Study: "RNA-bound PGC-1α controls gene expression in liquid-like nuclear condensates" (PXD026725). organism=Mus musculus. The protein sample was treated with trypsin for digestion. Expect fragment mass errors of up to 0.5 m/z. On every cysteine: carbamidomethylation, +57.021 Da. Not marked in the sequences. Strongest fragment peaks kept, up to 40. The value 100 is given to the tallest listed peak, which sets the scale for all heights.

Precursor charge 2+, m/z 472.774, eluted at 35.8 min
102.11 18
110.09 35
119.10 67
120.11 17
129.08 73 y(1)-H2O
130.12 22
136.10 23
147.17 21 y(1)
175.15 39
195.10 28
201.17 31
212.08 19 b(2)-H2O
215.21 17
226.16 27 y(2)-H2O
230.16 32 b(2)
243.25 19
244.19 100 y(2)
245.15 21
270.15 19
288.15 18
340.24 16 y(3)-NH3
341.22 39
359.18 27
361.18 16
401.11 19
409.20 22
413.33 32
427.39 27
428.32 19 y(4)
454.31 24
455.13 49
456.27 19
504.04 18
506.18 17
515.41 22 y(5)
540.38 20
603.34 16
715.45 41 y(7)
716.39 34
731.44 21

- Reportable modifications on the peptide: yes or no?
  No.

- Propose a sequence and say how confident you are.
    TQSLSALPK (99%)

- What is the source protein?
  Protein capicua homolog (Cic, Q924A2), residues 1078 to 1086.

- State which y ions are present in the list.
  y1, y2, y4, y5 and y7.

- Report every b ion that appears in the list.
  b2.